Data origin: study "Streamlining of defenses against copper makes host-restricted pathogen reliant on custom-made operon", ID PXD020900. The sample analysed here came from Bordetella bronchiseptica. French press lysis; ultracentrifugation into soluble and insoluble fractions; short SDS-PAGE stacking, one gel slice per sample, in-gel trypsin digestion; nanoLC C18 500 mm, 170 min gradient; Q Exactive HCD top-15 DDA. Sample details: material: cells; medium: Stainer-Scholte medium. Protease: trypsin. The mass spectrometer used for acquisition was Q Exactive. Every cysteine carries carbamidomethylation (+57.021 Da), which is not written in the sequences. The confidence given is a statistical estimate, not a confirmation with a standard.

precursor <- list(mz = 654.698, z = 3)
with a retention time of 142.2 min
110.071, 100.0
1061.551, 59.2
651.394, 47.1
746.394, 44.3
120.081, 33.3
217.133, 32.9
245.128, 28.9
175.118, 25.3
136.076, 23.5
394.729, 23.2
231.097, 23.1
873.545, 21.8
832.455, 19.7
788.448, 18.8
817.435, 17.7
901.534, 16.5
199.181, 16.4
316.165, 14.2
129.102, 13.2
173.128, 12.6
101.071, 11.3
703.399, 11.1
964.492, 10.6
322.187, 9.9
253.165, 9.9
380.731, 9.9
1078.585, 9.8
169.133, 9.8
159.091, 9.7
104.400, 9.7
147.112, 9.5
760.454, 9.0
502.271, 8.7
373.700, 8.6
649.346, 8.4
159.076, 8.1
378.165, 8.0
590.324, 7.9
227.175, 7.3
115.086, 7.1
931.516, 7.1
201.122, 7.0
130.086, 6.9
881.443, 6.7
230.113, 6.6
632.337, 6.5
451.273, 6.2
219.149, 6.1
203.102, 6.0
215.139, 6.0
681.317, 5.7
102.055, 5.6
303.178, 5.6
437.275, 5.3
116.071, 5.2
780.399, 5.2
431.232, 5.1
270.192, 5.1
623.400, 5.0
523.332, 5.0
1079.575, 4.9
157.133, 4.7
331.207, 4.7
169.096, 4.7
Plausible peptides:
1) IRPGVQHLPFAPFAGAQR - almost certain
Mods: none
Formula: C91H140N28O21
Calculated mass: 1961.0748 Da
Explained intensity: 64%
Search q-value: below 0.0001
From protein: Homogentisate 1,2-dioxygenase (hmgA, Q7WNZ3)
Location: 61-78
Species: Bordetella bronchiseptica
Measured neutral mass: 1961.072 Da
Stretches of unproven order: I1-R2, P3-V5, G15-A16
Annotated peaks: Imm-Q (101.071), Imm-H (110.071), Imm-F (120.081), internal AP (169.096), y1 (175.118), internal PF-CO (217.133), internal PF (245.128), b2-NH3 (253.165), b2 (270.192), y2 (303.178), internal PFA (316.165), y7^2 (373.700), b7^2 (394.729), y4 (431.232), b8^2 (451.273), y5 (502.271), b5 (523.332), a6 (623.400), y6 (649.346), b6 (651.394), y7 (746.394), a7 (760.454), b7 (788.448), y8 (817.435), a8 (873.545), b8 (901.534), y9 (964.492), y10 (1061.551)